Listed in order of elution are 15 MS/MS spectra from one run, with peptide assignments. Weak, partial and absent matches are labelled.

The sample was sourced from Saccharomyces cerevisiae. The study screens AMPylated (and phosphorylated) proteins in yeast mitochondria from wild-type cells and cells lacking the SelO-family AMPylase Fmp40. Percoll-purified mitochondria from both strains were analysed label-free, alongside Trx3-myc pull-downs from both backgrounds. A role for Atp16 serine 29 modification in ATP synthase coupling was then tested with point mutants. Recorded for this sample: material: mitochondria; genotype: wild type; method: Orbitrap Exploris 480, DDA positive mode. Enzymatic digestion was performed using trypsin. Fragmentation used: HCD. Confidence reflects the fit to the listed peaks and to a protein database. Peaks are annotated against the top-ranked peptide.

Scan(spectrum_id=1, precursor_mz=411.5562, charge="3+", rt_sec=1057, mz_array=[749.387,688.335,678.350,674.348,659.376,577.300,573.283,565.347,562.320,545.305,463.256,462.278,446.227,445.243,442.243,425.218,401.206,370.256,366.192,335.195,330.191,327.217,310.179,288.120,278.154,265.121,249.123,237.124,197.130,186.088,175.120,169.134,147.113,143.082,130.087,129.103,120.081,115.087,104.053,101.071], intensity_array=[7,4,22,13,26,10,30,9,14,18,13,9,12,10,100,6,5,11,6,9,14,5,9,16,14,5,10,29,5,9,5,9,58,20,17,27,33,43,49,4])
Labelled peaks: 147.113 is y1 | 335.195 is y3 | 463.256 is y4 | 562.320 is y5 | 659.376 is y6 | 330.191 is y6^2+ | 327.217 is b3 | 442.243 is b4 | 573.283 is b5 | 129.103 is y1-H2O | 130.087 is y1-NH3 | 445.243 is y4-H2O | 446.227 is y4-NH3 | 425.218 is b4-NH3 | 169.134 is internal-PV-CO | 197.130 is internal-PV | 101.071 is immonium Q | 104.053 is immonium M
Sequence: RGLDMPVQSTK isolated at M+1, 99%
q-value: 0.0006
Species: Saccharomyces cerevisiae

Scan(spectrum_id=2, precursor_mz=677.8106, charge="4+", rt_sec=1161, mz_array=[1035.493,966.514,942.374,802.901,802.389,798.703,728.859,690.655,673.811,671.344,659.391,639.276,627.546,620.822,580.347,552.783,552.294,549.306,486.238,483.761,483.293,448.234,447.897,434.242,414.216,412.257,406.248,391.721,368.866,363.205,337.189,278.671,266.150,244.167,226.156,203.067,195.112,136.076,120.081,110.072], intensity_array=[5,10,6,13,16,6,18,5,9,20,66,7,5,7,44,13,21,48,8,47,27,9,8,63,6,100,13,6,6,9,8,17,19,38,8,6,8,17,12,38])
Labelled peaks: 278.671 is y4^2+ | 391.721 is y6^2+ | 966.514 is y8 | 483.761 is y8^2+ | 552.294 is y9^2+ | 620.822 is y10^2+ | 414.216 is y10^3+ | 671.344 is y11^2+ | 447.897 is y11^3+ | 728.859 is y12^2+ | 486.238 is y12^3+ | 802.389 is y13^2+ | 690.655 is y17^3+ | 203.067 is b2 | 639.276 is b6 | 942.374 is b9 | 110.072 is immonium H | 120.081 is immonium F | 136.076 is immonium Y | 448.234 is y11^3+ isotope
Sequence: SDLDAHSDTYFN(+0.98)THHPSPEQRPR, 99%
Mass error: +4.5 ppm
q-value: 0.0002
Species: Saccharomyces cerevisiae

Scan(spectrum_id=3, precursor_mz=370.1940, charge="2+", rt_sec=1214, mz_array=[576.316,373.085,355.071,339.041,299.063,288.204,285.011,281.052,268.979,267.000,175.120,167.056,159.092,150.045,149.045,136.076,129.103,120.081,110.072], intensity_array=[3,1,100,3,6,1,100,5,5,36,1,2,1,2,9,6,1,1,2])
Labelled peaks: 576.316 is y6 | 129.103 is y1-H2O | 120.081 is immonium F | 136.076 is immonium Y
Sequence: YGFAGPK, 55%; or another sequence or form, 45%

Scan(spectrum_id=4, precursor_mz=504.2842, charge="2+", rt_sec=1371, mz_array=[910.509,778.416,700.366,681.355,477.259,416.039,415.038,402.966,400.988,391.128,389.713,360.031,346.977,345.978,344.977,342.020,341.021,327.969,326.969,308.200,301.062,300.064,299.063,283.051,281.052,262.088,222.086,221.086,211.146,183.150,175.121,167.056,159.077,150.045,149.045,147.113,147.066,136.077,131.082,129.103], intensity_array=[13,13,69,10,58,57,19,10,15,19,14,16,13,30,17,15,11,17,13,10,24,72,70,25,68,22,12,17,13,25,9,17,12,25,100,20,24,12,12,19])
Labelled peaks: 147.113 is y1 | 700.366 is y7 | 910.509 is y9 | 308.200 is b3 | 129.103 is y1-H2O
Sequence: PPIPADQAAK, 30%; or another sequence or form, 70%

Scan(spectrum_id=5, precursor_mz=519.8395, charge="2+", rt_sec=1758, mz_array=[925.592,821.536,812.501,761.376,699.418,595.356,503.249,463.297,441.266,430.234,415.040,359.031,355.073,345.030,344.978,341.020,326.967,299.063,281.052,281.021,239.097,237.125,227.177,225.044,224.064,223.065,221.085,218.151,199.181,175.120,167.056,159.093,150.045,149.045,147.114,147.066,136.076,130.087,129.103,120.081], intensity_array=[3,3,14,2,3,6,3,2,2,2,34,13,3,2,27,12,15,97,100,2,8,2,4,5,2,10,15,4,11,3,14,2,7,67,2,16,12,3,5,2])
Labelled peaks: 147.114 is y1 | 218.151 is y2 | 430.234 is y4 | 699.418 is y6 | 812.501 is y7 | 925.592 is y8 | 463.297 is y8^2+ | 227.177 is b2 | 821.536 is b7 | 129.103 is y1-H2O | 130.087 is y1-NH3 | 199.181 is a2
Sequence: IILLRPN(+0.98)AK, 70%; or another sequence or form, 30%

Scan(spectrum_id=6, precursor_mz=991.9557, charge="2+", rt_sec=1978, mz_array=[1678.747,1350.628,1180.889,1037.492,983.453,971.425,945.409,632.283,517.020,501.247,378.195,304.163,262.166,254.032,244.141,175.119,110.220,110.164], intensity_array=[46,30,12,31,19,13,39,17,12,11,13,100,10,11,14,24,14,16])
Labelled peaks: 175.119 is y1 | 304.163 is y2 | 1037.492 is y8 | 1350.628 is y11 | 244.141 is b2 | 501.247 is b4 | 632.283 is b5 | 945.409 is b8 | 1678.747 is b14
Sequence: SRQEMPTDQTIEFDER isolated at M+1, 90%
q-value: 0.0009
Species: Saccharomyces cerevisiae

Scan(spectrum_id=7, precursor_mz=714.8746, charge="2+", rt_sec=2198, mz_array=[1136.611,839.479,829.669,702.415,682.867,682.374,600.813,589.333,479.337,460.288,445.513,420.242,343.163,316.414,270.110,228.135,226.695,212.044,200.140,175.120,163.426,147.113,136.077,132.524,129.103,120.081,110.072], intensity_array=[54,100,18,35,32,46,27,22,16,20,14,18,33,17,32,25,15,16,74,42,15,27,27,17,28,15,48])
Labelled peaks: 175.120 is y1 | 460.288 is y4 | 589.333 is y5 | 702.415 is y6 | 839.479 is y7 | 420.242 is y7^2+ | 600.813 is y10^2+ | 228.135 is b2 | 343.163 is b3 | 1136.611 is y10-CH4SO | 200.140 is a2 | 682.374 is precursor-CH4SO^2+ | 110.072 is immonium H
Sequence: NIDM(+15.99)VHLESVVR isolated at M+1, 99%
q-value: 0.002
Species: Saccharomyces cerevisiae

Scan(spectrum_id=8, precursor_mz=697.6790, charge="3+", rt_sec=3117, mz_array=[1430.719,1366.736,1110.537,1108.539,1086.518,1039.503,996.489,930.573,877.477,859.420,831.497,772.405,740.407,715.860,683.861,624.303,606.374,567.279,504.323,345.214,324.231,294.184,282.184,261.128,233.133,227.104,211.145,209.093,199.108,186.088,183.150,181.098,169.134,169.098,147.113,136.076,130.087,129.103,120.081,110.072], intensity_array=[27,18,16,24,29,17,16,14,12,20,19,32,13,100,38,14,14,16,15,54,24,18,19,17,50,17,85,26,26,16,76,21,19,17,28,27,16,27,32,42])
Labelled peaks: 147.113 is y1 | 294.184 is y2 | 1039.503 is y9 | 1110.537 is y10 | 624.303 is y11^2+ | 859.420 is y16^2+ | 261.128 is b2 | 129.103 is y1-H2O | 130.087 is y1-NH3 | 233.133 is a2 | 110.072 is immonium H | 120.081 is immonium F
Sequence: M(+15.99)LINDGAIHAVDSN(+0.98)ELSFK, 80%; or another sequence or form, 20%

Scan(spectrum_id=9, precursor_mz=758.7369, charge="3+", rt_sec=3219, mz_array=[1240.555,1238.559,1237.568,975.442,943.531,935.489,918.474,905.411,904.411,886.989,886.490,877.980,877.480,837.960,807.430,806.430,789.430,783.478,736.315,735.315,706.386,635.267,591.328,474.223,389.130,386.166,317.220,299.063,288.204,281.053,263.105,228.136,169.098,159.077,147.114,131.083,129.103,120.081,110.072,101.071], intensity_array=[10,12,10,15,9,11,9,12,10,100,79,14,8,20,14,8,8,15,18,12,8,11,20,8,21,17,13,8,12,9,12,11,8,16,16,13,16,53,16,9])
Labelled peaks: 288.204 is y2 | 789.430 is y13^2+ | 837.960 is y14^2+ | 886.490 is y15^2+ | 159.077 is b2 | 389.130 is b4 | 877.480 is y15-H2O^2+ | 877.980 is y15-NH3^2+ | 131.083 is a2 | 110.072 is immonium H | 886.989 is y15^2+ isotope
Sequence: SADDLPPSSHIRPWSIPELR isolated at M+1, 85%; or another sequence or form, 15%
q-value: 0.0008
Species: Saccharomyces cerevisiae

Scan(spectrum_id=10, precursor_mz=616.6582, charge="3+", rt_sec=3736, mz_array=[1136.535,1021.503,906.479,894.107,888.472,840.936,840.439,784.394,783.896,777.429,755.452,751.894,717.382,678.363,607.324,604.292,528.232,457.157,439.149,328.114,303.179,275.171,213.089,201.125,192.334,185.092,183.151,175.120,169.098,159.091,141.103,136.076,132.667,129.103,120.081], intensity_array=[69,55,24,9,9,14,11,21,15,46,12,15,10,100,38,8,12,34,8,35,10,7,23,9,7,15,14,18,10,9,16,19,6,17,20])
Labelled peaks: 175.120 is y1 | 303.179 is y2 | 777.429 is y6 | 783.896 is y13^2+ | 840.439 is y14^2+ | 169.098 is b2 | 1136.535 is y9-H2O | 604.292 is y10-H2O^2+ | 751.894 is y13-CH4SO^2+ | 141.103 is a2 | 784.394 is y13^2+ isotope | 840.936 is y14^2+ isotope
Sequence: APIEVLAETM(+15.99)PILEQR plus a sodium ion in place of a proton (+21.982 Da), site not determined, 40%; or another sequence or form, 60%

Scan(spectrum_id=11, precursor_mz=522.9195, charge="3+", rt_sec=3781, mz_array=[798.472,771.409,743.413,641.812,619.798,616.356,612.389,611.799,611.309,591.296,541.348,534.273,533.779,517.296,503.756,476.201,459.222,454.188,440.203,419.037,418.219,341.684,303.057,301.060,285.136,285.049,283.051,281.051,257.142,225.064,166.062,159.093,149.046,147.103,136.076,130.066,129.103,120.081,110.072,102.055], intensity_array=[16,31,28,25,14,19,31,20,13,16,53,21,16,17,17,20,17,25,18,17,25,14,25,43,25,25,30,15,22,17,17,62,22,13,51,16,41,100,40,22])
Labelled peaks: 418.219 is y3 | 517.296 is y4 | 616.356 is y5 | 533.779 is y9^2+ | 591.296 is y10^2+ | 641.812 is y11^2+ | 285.136 is b2 | 476.201 is b8^2+ | 257.142 is a2 | 110.072 is immonium H | 120.081 is immonium F | 159.093 is immonium W
Sequence: FHTDAIIDVVGWR with a calcium ion in place of two protons (+37.947 Da) (unlocalised), 90%
Species: Saccharomyces cerevisiae

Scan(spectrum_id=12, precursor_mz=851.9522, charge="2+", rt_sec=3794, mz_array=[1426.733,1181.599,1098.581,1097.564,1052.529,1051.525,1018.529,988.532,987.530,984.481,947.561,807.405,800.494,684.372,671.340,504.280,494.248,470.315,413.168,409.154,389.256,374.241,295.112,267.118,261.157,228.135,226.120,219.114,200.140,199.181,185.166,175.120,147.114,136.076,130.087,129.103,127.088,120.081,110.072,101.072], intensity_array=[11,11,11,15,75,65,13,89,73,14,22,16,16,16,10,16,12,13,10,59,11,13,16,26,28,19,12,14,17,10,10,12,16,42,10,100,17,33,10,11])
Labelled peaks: 147.114 is y1 | 261.157 is y2 | 374.241 is y3 | 684.372 is y5 | 984.481 is y8 | 1097.564 is y9 | 1426.733 is y12 | 389.256 is b3 | 504.280 is b4 | 1018.529 is b9 | 1181.599 is b10 | 129.103 is y1-H2O | 130.087 is y1-NH3 | 120.081 is immonium F | 136.076 is immonium Y
Sequence: KFLDTLANDYFLNK isolated at M+1, 99%
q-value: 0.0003
Species: Saccharomyces cerevisiae

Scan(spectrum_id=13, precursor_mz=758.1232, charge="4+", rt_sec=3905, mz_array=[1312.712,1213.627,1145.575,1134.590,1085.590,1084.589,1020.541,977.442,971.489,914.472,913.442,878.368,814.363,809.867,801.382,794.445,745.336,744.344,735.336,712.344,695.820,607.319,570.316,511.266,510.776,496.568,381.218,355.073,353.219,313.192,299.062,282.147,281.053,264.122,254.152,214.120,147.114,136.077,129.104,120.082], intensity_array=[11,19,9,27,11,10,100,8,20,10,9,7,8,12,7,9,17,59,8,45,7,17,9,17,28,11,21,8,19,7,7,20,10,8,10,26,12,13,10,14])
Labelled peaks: 878.368 is y7 | 977.442 is y8 | 695.820 is y12^2+ | 744.344 is y13^2+ | 496.568 is y13^3+ | 809.867 is y14^2+ | 801.382 is b8 | 914.472 is b9 | 971.489 is b10 | 1084.589 is b11 | 1213.627 is b12 | 607.319 is b12^2+ | 1312.712 is b13 | 814.363 is y7-CH4SO | 913.442 is y8-CH4SO | 712.344 is y13-CH4SO^2+ | 735.336 is y13-H2O^2+ | 136.077 is immonium Y | 1085.590 is b11 isotope
Sequence: YGSLHGSVLGLEVVMPN(+0.98)GQIVNSM(+15.99)HSMR, 50%; or YGSLHGSVLGLEVVMPN(+0.98)GQIVNSMHSM(+15.99)R, 30%; or another sequence or form, 20%
The peaks do not settle the modification site.
Species: Saccharomyces cerevisiae

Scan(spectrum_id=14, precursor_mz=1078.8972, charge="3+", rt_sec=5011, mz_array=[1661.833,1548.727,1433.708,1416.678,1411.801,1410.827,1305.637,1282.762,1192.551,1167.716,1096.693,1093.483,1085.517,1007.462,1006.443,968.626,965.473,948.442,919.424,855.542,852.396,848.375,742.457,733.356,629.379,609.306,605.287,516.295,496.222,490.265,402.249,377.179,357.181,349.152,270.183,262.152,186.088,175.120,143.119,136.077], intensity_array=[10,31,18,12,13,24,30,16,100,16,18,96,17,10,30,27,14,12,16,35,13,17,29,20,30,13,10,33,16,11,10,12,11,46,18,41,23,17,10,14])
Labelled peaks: 175.120 is y1 | 402.249 is y3 | 516.295 is y4 | 629.379 is y5 | 742.457 is y6 | 855.542 is y7 | 968.626 is y8 | 1096.693 is y9 | 1167.716 is y10 | 1282.762 is y11 | 1410.827 is y12 | 270.183 is b3 | 1085.517 is b10 | 143.119 is a2
Sequence: GIVFMN(+0.98)GHVEPDTNVNVQDAQLLLLNVQR, 80%; or another sequence or form, 20%

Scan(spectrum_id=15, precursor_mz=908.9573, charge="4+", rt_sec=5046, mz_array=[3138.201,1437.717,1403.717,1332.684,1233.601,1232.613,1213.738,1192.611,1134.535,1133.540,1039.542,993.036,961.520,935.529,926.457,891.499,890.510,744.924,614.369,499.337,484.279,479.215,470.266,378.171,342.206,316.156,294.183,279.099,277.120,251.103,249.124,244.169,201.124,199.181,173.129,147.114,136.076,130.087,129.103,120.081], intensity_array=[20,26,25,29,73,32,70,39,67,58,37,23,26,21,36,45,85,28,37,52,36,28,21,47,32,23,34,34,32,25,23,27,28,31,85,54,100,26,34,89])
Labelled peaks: 147.114 is y1 | 244.169 is y2 | 499.337 is y4 | 614.369 is y5 | 890.510 is y7 | 1213.738 is y10 | 935.529 is y16^2+ | 993.036 is y17^2+ | 201.124 is b2 | 316.156 is b3 | 479.215 is b4 | 129.103 is y1-H2O | 130.087 is y1-NH3 | 891.499 is y15-NH3^2+ | 173.129 is a2 | 251.103 is internal-YS | 279.099 is internal-DY | 378.171 is internal-VDY | 120.081 is immonium F | 136.076 is immonium Y
Sequence: TVDYVIDFYSTDLN(+0.98)DANSQQQPLIYLDVRPK isolated at M+1, 45%; or TVDYVIDFYSTDLNDANSQQQPLIYLDVRPK isolated at M+2, 45%
A deamidated peptide is hard to tell from a heavier isotope of the unmodified one.
Species: Saccharomyces cerevisiae